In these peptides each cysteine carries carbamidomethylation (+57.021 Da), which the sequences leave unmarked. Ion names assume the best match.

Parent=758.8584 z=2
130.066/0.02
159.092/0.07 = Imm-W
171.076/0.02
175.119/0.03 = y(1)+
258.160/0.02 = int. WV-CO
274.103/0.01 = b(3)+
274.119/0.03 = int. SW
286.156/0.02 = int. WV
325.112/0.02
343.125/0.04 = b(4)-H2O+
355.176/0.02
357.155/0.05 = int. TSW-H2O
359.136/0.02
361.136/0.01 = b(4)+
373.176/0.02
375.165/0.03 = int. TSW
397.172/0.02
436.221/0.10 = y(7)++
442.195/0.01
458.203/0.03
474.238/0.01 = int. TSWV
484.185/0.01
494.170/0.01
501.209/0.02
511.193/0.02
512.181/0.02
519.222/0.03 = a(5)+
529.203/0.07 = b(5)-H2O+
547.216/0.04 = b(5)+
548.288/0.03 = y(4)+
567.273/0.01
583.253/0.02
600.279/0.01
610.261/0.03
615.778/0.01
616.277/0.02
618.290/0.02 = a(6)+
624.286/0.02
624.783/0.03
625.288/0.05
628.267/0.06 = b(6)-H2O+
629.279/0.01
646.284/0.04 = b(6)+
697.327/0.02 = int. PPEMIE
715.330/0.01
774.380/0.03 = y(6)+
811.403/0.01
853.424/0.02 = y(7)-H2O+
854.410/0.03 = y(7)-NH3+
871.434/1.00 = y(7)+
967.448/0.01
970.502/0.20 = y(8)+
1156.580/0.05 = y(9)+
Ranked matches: {"GDTSWVPPEMIER": "confident, 99%"}
Chemical formula: C66H101N17O22S
Precursor mass error: -0.4 ppm
Bonds covered: 7 of 12
Taxon: Escherichia coli
Precursor neutral mass: 1515.702 Da
Order not fixed by the main ion series: G1-T3, P8-E9, M10-E12

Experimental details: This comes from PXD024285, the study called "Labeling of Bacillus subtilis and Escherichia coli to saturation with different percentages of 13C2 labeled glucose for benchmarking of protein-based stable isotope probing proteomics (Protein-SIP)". The study covers Escherichia coli and Bacillus subtilis subsp. subtilis 6051-HGW. Sample conditions: strain: K12; material: cells; medium: M9 minimal medium with glucose; treatment: glucose-2-13C labeling; dose: 0% 13C2 glucose (natural abundance). Proteolytic enzyme: trypsin. The instrument was Q Exactive Plus, and the fragmentation method was HCD.